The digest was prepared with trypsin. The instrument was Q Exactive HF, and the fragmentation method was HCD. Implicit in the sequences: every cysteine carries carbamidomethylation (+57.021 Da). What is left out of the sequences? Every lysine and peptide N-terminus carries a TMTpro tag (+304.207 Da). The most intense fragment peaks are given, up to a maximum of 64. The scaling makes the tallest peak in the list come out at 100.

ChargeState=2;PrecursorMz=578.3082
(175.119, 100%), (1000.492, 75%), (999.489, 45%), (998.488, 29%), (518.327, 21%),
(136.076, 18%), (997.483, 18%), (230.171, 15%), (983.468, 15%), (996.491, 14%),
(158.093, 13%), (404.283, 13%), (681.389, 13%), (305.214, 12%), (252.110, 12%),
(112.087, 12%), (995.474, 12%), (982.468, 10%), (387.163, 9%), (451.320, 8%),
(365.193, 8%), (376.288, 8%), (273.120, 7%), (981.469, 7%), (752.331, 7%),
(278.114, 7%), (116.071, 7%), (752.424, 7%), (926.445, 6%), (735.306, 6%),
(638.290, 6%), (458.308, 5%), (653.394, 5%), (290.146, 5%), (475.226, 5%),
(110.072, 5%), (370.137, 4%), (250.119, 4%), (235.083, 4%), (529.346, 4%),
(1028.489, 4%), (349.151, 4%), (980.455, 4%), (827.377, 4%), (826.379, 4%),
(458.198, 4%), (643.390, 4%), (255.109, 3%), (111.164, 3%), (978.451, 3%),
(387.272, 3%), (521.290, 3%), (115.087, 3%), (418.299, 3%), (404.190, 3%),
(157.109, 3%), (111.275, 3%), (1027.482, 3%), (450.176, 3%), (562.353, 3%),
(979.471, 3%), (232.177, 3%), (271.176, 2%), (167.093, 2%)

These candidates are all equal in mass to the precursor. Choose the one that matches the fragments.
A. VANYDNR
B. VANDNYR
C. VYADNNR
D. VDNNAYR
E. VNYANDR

Answer: E

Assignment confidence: 99%
Assignments:
* 112.087 = imm(R-NH3)
* 136.076 = imm(Y)
* 157.109 = y1-H2O
* 158.093 = y1-NH3
* 175.119 = y1
* 273.120 = y2-NH3
* 290.146 = y2
* 305.214 = tag ion
* 349.151 = int. NYA
* 376.288 = a1
* 387.163 = y3-NH3
* 404.190 = y3
* 404.283 = b1
* 458.198 = y4-NH3
* 475.226 = y4
* 518.327 = b2
* 638.290 = y5
* 653.394 = a3
* 681.389 = b3
* 735.306 = y6-NH3
* 752.331 = y6
* 752.424 = b4